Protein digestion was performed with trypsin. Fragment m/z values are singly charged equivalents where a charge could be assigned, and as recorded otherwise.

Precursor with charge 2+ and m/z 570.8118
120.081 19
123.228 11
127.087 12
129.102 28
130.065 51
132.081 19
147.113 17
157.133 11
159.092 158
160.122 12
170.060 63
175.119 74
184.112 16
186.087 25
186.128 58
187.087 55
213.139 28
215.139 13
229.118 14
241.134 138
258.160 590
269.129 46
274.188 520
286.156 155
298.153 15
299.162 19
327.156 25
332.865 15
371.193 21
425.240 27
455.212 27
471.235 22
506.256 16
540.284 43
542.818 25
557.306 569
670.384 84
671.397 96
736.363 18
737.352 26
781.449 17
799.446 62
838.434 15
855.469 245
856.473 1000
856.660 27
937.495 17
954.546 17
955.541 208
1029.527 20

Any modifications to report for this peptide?
Modifications to report: none.

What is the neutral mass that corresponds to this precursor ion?
Using (m/z − 1.00728) × 2, the mass is 1139.609 Da.

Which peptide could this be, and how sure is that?
WVGQIPADVR, 0.99

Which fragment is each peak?
159.092 is Imm-W, 175.119 is y1, 186.087 is GQ internal, 258.160 is a2, 274.188 is y2, 286.156 is b2, 471.235 is b4, 540.284 is y5-NH3, 557.306 is y5, 670.384 is y6, 838.434 is y8-NH3, 855.469 is y8, 954.546 is y9

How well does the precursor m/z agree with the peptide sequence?
The error is +0.3 ppm, given a calculated m/z of 570.8116.

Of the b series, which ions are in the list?
b2 and b4.

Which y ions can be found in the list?
y1, y2, y5, y6, y8 and y9.

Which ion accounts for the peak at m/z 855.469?
The peak at m/z 855.469 is assigned to y8, which represents the last 8 residues (GQIPADVR), charge 1+.